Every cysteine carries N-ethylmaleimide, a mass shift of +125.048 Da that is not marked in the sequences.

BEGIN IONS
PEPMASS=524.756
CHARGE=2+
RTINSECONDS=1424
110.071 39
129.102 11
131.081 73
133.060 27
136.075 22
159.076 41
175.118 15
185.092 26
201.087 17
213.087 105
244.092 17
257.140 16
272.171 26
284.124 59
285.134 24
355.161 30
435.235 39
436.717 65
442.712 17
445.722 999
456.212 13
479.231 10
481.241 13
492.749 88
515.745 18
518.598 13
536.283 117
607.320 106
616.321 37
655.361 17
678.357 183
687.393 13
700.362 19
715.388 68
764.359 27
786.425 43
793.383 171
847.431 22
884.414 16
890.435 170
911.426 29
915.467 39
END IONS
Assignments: 175.118 y1+ +R, 272.171 y2+ +P, 435.235 y3+ +Y, 536.283 y4+ +T, 607.320 y5+ +A, 678.357 y6+ +A, 793.383 y7+ +D, 890.435 y8+ +P, 445.722 y8++, 481.241 y9++ +A, 159.076 b2+ +SA, 436.717 y8-H2O++, 131.081 a2+, 185.092 internal-PD-CO, 213.087 internal-PD, 284.124 internal-APD, 355.161 internal-APDA, 456.212 internal-PDAAT, 136.075 imm Y
Best match: SAPDAATYPR
Posterior probability: 99%
Alternatives: none
Chemical formula: C45H69N13O16
Calculated mass: 1047.4985 Da
Explained intensity: 78%
Bond coverage: 9 of 9
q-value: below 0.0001
Peptide ends: one end was not made by the enzyme
Residues the ladder does not order: none

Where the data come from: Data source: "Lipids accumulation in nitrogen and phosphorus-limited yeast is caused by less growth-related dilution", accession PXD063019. Species listed for the study: Yarrowia lipolytica and Rhodotorula toruloides. The sample: strain: IFO0880; material: cells; method: label-free data-dependent acquisition, Orbitrap Fusion Lumos. Protein digestion was performed with trypsin. Fragmentation used: HCD.